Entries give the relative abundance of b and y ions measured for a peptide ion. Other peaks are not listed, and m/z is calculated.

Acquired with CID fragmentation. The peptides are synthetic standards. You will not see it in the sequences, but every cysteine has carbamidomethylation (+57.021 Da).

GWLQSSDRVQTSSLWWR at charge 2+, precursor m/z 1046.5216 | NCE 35
357.192 1 b3
361.198 2 y2
485.251 1 b4
515.259 1 b9 2+
532.270 1 y8 2+
547.278 4 y3
572.283 1 b5
629.812 4 b11 2+
660.362 100 y4
673.328 1 b12 2+
717.368 3 y11 2+
747.394 6 y5
760.884 1 y12 2+
773.386 3 b14 2+
774.342 1 b7
804.400 2 y13 2+
834.426 8 y6
866.426 1 b15 2+
868.429 1 y14 2+
930.443 9 b8
935.473 8 y7
959.466 7 b16 2+
1018.011 6 y16 2+
1029.511 69 b9
1063.532 6 y8
1157.570 4 b10
1162.600 9 y9
1258.617 2 b11
1318.702 4 y10
1345.650 2 b12
1432.682 2 b13
1433.728 3 y11
1520.760 1 y12
1545.766 5 b14
1731.845 3 b15
1735.851 1 y14
1848.935 1 y15
1917.924 1 b16

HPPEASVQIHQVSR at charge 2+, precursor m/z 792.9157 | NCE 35
235.119 2 b2
262.151 1 y2
332.172 1 b3
361.219 1 y3
434.243 1 y7 2+
461.214 1 b4
480.251 1 b9 2+
489.278 1 y4
527.294 1 y9 2+
532.251 1 b5
612.810 1 b11 2+
619.283 1 b6
626.337 2 y5
627.333 3 y11 2+
662.344 1 b12 2+
675.860 6 y12 2+
705.860 1 b13 2+
718.352 1 b7
724.386 100 y13 2+
739.421 4 y6
846.410 1 b8
867.480 2 y7
959.495 2 b9
966.548 1 y8
1053.580 1 y9
1096.553 1 b10
1124.617 2 y10
1224.612 1 b11
1253.660 5 y11
1323.680 1 b12
1350.712 10 y12
1410.712 1 b13
1447.765 1 y13

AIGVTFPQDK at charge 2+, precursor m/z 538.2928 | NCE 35
185.128 16 b2
242.150 11 b3
262.140 2 y2
341.218 23 b4
368.187 1 y6 2+
390.198 1 y3
417.721 2 y7 2+
442.266 14 b5
446.232 12 y8 2+
487.251 27 y4
502.774 5 y9 2+
589.334 13 b6
634.320 32 y5
686.387 1 b7
735.367 100 y6
814.446 2 b8
834.436 5 y7
891.457 84 y8
929.473 3 b9
1004.541 1 y9

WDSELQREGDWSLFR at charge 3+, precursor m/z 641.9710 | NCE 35
218.139 1 y3 2+
302.114 9 b2
322.187 5 y2
354.695 6 y5 2+
389.146 2 b3
412.208 3 y6 2+
435.271 8 y3
458.220 5 b7 2+
505.241 1 y8 2+
518.188 3 b4
522.303 23 y4
551.252 3 b9 2+
583.291 21 y9 2+
608.765 17 b10 2+
631.272 6 b5
647.320 6 y10 2+
701.805 6 b11 2+
703.862 31 y11 2+
708.383 21 y5
745.321 3 b12 2+
759.331 4 b6
768.384 19 y12 2+
801.863 2 b13 2+
811.900 100 y13 2+
823.410 11 y6
869.413 26 y14 2+
875.397 4 b14 2+
880.431 9 y7
915.432 3 b7
1009.474 3 y8
1044.474 1 b8
1101.496 1 b9
1165.575 1 y9
1216.523 1 b10
1402.602 1 b11
1489.634 1 b12

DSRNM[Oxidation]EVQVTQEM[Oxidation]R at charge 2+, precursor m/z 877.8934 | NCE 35
322.154 3 y2
359.167 1 b3
424.682 1 b7 2+
451.197 1 y3
454.219 1 y7 2+
473.210 1 b4
538.245 1 b9 2+
568.274 1 y9 2+
579.255 1 y4
620.246 1 b5
641.792 1 y10 2+
680.303 2 y5
717.320 1 b12 2+
749.288 4 b6
776.864 1 y12 2+
779.372 3 y6
820.380 100 y13 2+
848.357 5 b7
907.430 1 y7
976.415 1 b8
1006.499 4 y8
1075.484 2 b9
1135.541 1 y9
1176.531 1 b10
1282.577 1 y10
1304.590 1 b11
1396.620 1 y11
1433.633 7 b12
1580.668 1 b13

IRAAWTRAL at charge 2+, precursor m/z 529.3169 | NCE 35
203.139 1 y2
270.192 7 b2
341.230 3 b3
350.200 1 b6 2+
359.206 2 y6 2+
359.240 2 y3
412.267 4 b4
428.251 23 b7 2+
460.288 5 y4
463.770 63 b8 2+
472.775 100 y8 2+
598.346 5 b5
646.367 5 y5
699.394 3 b6
717.404 9 y6
788.441 28 y7
926.532 5 b8
944.542 1 y8

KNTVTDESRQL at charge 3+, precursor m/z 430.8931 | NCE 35
132.102 5 y1
222.134 3 b4 2+
243.145 6 b2
252.150 6 y4 2+
260.160 4 y2
272.658 17 b5 2+
316.672 11 y5 2+
330.172 13 b6 2+
344.193 4 b3
374.185 45 y6 2+
394.693 43 b7 2+
416.262 39 y3
424.709 13 y7 2+
438.209 5 b8 2+
443.261 36 b4
474.243 2 y8 2+
503.294 60 y4
516.259 18 b9 2+
524.767 3 y9 2+
544.309 32 b5
580.289 100 b10 2+
632.336 17 y5
659.336 18 b6
747.363 8 y6
788.378 4 b7
848.411 1 y7
875.411 1 b8
947.479 1 y8
1031.512 1 b9

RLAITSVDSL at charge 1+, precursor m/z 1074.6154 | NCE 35
334.161 1 y3
341.230 1 b3
433.229 1 y4
454.314 1 b4
520.261 1 y5
555.361 1 b5
621.309 1 y6
642.393 1 b6
734.393 1 y7
741.462 3 b7
805.430 1 y8
856.489 100 b8
918.514 1 y9
943.521 4 b9

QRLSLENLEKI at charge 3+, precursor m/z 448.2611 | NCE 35
132.102 6 y1
143.087 1 b2 2+
195.123 1 y3 2+
243.145 9 b4 2+
251.665 7 y4 2+
260.197 20 y2
299.687 19 b5 2+
308.687 27 y5 2+
364.208 100 b6 2+
373.208 14 y6 2+
389.239 73 y3
398.251 8 b3
421.230 41 b7 2+
429.750 9 y7 2+
473.266 1 y8 2+
477.772 37 b8 2+
485.283 20 b4
502.324 41 y4
529.808 4 y9 2+
542.293 31 b9 2+
598.367 46 b5
606.341 82 b10 2+
616.366 83 y5
727.410 28 b6
745.409 15 y6
841.453 8 b7
858.493 1 y7
945.525 1 y8
954.537 1 b8
1058.609 1 y9
1083.579 6 b9